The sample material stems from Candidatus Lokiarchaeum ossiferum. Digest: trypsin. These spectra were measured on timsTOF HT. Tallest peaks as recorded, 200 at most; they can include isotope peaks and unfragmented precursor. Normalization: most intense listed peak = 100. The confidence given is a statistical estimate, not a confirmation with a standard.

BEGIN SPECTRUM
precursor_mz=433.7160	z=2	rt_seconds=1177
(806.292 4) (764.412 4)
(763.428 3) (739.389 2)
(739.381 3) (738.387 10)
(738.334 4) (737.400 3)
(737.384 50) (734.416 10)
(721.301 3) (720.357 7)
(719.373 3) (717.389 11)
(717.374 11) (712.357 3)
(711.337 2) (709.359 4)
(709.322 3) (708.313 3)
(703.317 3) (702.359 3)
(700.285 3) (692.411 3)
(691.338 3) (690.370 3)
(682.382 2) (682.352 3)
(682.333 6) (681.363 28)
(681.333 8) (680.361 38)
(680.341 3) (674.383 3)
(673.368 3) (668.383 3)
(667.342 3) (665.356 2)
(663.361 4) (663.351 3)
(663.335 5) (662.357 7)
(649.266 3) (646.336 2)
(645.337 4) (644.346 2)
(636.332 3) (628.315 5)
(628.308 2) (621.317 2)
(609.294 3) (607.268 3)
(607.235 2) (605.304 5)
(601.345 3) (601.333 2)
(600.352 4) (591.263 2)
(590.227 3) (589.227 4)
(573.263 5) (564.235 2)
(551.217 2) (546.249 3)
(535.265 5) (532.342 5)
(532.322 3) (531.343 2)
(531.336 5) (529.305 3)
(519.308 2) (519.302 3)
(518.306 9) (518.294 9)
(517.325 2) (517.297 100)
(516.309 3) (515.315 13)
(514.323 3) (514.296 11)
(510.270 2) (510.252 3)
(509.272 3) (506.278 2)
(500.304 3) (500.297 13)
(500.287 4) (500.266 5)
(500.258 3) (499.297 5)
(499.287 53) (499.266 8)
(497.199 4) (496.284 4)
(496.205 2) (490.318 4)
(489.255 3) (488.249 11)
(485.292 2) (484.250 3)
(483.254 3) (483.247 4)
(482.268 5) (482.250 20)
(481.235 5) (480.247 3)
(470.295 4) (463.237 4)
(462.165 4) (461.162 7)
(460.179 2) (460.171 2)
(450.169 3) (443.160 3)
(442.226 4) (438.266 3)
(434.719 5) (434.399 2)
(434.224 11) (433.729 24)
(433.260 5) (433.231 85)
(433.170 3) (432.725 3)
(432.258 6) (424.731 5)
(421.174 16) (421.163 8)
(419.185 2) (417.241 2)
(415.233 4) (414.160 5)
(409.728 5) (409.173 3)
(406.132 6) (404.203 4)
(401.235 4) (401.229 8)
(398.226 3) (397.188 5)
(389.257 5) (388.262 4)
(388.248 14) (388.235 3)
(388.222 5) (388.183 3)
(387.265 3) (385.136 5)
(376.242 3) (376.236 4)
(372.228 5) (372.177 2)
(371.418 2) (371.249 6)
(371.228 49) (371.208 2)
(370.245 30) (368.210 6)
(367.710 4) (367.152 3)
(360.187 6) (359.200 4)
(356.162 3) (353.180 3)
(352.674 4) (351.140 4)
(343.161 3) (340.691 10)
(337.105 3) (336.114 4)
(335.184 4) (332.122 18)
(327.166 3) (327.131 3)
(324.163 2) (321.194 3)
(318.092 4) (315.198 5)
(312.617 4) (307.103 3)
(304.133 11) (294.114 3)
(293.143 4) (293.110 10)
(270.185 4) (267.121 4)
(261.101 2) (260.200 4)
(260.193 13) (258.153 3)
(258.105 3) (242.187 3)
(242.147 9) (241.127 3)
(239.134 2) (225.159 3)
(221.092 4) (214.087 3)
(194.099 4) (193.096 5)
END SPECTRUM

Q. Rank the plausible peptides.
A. EGYEQIK
Probability correct: 0.95

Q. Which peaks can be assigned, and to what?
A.
193.096,internal-GY-28
221.092,internal-GY
242.187,y2-18
260.200,y2
332.122,b3-18
340.691,y5^2
360.187,y6-18^2
370.245,y3-18
371.228,y3-17
371.249,y3-18 M+1
388.262,y3
421.174,internal-YEQ
461.162,b4-18
462.165,b4-18 M+1
499.287,y4-18
517.297,y4
589.227,b5-18
607.235,b5
662.357,y5-18
663.335,y5-17
663.361,y5-18 M+1
680.361,y5
681.363,y5 M+1
719.373,y6-18
720.357,y6-17
737.384,y6
738.387,y6 M+1
739.389,y6 M+2

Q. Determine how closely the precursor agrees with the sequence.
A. We calculate m/z 433.7164, so the error is -0.8 ppm.

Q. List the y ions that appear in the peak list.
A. y2, y3, y4, y5 and y6.